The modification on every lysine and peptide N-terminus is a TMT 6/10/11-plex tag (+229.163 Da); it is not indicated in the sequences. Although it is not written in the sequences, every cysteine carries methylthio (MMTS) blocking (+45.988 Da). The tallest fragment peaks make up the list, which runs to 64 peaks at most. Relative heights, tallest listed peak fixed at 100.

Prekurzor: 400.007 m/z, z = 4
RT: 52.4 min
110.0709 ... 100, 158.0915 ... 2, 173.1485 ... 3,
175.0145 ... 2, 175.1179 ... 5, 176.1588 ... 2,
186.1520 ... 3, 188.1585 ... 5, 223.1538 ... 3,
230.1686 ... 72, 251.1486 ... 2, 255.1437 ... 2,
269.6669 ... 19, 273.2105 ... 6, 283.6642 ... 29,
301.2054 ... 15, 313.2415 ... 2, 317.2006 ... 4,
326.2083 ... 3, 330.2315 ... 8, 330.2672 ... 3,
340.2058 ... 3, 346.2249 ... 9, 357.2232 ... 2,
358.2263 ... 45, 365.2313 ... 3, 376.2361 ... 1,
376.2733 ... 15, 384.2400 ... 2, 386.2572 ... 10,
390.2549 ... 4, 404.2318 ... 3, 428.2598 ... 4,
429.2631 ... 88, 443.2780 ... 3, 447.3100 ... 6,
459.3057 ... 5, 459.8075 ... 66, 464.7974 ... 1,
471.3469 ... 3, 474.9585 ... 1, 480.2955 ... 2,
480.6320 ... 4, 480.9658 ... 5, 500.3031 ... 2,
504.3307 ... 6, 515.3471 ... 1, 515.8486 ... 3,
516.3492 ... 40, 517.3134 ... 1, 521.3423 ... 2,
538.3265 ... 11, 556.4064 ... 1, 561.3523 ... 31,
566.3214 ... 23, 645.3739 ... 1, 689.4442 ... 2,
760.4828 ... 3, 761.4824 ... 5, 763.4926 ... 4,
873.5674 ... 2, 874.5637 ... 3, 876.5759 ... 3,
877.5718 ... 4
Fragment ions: 376.2733 (y1) | 447.3100 (y2) | 504.3307 (y3) | 561.3523 (y4) | 459.8075 (y5++) | 516.3492 (y6++) | 390.2549 (y7+++) | 301.2054 (b1) | 358.2263 (b2) | 429.2631 (b3) | 566.3214 (b4) | 283.6642 (b4++) | 340.2058 (b5++) | 346.2249 (b6+++) | 365.2313 (b7+++) | 384.2400 (b8+++) | 273.2105 (a1) | 330.2315 (a2) | 538.3265 (a4) | 223.1538 (int(HL-CO)) | 251.1486 (int(HL)) | 471.3469 (int(LK)) | 110.0709 (imm H) | 230.1686 (whole tag)
Assignment: AGAHLKGGAK (prob. 0.99)
Mods: only the fixed ones
Theoretical neutral mass: 1596.0080 Da
Bond coverage: 9 of 9
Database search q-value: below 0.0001
Precursor neutral mass: 1595.999 Da
Order taken from the database: none

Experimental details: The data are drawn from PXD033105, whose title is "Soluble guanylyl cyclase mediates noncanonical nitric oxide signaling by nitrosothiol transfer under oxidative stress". The study's record names Mus musculus and Rattus norvegicus. Enzyme: trypsin. The mass spectrometer was Q Exactive HF.